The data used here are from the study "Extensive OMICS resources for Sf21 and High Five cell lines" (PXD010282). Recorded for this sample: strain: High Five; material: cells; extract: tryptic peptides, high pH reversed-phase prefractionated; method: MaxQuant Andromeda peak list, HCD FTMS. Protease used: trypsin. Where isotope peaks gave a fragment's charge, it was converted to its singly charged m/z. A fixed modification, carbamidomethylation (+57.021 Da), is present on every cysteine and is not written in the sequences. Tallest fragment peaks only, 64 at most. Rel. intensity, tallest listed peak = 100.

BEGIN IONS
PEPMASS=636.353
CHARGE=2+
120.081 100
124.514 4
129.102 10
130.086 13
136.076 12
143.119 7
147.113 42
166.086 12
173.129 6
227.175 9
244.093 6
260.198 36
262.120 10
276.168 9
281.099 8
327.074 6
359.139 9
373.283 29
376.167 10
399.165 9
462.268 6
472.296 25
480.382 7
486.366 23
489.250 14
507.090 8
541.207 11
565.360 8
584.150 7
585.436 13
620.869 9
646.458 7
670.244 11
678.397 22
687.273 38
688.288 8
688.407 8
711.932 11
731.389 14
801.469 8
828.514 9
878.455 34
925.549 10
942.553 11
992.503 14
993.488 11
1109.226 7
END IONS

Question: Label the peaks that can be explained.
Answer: immonium F (120.081), y1-H2O (129.102), y1-NH3 (130.086), y1 (147.113), int. IL (227.175), int. NE (244.093), y2 (260.198), int. FN (262.120), y3 (373.283), y4 (486.366), b5-NH3 (541.207), y5 (585.436), b6-NH3 (670.244), b6 (687.273), y7 (828.514), y8-NH3 (925.549), y8 (942.553)

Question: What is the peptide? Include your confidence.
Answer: (-17.03)-QAFNNEVILLK
Confidence: confident

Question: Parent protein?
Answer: SFRICE_008255 (SFRICE_008255, A0A2H1W2D6, Spodoptera frugiperda), residues 8 to 18 (shared; other genes: 2).